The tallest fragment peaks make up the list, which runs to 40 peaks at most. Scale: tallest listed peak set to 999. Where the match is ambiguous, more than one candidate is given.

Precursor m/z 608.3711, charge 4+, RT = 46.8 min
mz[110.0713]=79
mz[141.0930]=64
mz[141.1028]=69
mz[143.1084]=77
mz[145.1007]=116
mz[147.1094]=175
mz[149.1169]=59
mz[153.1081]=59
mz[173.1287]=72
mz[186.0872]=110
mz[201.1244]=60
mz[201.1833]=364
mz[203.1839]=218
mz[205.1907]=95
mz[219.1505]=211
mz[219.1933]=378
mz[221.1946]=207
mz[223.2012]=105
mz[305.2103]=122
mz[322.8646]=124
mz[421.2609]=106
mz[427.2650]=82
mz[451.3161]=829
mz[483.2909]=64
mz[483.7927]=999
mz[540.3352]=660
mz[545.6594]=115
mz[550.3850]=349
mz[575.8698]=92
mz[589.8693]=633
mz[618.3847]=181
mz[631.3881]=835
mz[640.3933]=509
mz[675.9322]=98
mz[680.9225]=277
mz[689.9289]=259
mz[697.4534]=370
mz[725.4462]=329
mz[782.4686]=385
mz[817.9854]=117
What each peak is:
451.3161 → y(1)+
550.3850 → y(2)+
697.4534 → y(3)+
483.7927 → b(3)++
540.3352 → b(4)++
589.8693 → b(5)++
640.3933 → b(6)++
689.9289 → b(7)++
725.4462 → b(8)++
782.4686 → b(9)++
817.9854 → b(10)++
631.3881 → b(6)-H2O++
680.9225 → b(7)-H2O++
173.1287 → int. VT-CO
186.0872 → int. AN
201.1244 → int. VT
305.2103 → whole tag
Likeliest peptide: [iTRAQ8plex]-NK[iTRAQ8plex]DIVTVANAVFVK[iTRAQ8plex] - firm
Modified residues: an iTRAQ 8-plex tag on the N-terminus, an iTRAQ 8-plex tag on K2 and an iTRAQ 8-plex tag on K14
Calculated mass: 2429.4774 Da
Intensity explained: 69%
Bond coverage: 11 of 13
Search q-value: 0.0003
Order not fixed by the main ion series: N1-D3

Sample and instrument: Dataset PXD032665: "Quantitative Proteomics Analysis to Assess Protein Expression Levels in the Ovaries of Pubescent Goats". Organism(s): Capra hircus. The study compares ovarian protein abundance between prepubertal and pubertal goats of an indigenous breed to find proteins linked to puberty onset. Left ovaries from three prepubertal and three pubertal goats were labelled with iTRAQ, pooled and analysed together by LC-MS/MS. Sample conditions: strain: Anhui white goat; material: ovary; itraq mix: prepubertal and pubertal ovaries. The digestion used trypsin. Instrument of acquisition: Q Exactive HF.